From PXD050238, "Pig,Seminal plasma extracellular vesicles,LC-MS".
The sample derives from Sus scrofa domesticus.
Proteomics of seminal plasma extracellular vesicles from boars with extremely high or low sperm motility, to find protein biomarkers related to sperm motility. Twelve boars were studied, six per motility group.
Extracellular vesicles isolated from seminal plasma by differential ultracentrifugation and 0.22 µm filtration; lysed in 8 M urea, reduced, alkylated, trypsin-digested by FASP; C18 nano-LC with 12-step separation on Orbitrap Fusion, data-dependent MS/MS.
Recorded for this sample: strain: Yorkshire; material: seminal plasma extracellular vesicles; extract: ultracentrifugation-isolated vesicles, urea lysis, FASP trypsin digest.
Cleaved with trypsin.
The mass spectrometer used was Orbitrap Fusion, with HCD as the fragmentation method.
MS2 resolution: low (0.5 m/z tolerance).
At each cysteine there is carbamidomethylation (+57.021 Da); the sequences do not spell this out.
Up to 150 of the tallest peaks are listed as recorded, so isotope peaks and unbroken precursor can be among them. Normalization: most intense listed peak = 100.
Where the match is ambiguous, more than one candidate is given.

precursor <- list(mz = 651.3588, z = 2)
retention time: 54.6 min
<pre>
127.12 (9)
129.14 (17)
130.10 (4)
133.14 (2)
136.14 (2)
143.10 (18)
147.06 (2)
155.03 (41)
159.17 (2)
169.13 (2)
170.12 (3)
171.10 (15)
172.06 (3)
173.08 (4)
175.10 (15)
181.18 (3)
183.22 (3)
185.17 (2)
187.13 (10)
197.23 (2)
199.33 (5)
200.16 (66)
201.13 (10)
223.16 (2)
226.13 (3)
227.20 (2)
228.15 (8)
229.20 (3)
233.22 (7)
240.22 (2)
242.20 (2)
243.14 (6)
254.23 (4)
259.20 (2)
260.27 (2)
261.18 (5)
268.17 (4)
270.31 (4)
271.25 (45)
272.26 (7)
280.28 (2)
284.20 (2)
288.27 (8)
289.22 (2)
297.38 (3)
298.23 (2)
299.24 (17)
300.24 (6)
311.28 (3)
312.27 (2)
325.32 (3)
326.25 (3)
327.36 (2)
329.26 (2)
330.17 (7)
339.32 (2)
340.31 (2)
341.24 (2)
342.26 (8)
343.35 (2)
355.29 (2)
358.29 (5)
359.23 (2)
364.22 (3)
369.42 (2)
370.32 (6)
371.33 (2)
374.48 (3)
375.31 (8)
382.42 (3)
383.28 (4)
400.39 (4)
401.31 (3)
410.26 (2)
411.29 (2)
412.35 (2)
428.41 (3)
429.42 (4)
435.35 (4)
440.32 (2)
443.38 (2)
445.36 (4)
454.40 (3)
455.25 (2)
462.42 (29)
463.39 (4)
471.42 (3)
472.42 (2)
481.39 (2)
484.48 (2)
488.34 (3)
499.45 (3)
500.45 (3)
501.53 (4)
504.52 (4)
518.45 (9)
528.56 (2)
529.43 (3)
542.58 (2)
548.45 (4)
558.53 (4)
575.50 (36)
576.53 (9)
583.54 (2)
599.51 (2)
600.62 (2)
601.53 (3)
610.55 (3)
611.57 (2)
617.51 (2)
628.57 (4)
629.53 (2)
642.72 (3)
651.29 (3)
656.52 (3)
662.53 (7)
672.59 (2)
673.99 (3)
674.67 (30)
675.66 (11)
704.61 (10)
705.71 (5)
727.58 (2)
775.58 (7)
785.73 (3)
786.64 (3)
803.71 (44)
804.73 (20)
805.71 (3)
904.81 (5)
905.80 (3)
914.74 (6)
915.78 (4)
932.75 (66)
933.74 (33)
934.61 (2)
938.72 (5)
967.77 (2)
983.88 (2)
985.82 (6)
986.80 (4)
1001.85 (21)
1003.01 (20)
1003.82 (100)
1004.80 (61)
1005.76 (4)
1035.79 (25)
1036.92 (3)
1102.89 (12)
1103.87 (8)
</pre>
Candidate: AGAVAEEVLSSIR
Confidence: very high, 99%
Modifications: none; Molecular formula: C55H96N16O20; Calculated mass: 1300.6987 Da; Precursor error: +3.4 ppm; Explained intensity: 55%
Annotation:
- 129.14: b2+
- 175.10: y1+
- 200.16: b3+
- 271.25: a4+ or y2-NH3+
- 288.27: y2+
- 299.24: b4+
- 370.32: b5+
- 371.33: b5+ 13C
- 375.31: y3+
- 462.42: y4+
- 463.39: y4+ 13C
- 481.39: b6-H2O+
- 499.45: b6+
- 575.50: y5+
- 576.53: y5+ 13C
- 628.57: b7+
- 629.53: b7+ 13C
- 656.52: y6-H2O+
- 674.67: y6+
- 675.66: y6+ 13C
- 803.71: y7+
- 804.73: y7+ 13C
- 932.75: y8+
- 933.74: y8+ 13C
- 1003.82: y9+
- 1004.80: y9+ 13C
- 1102.89: y10+
- 1103.87: y10+ 13C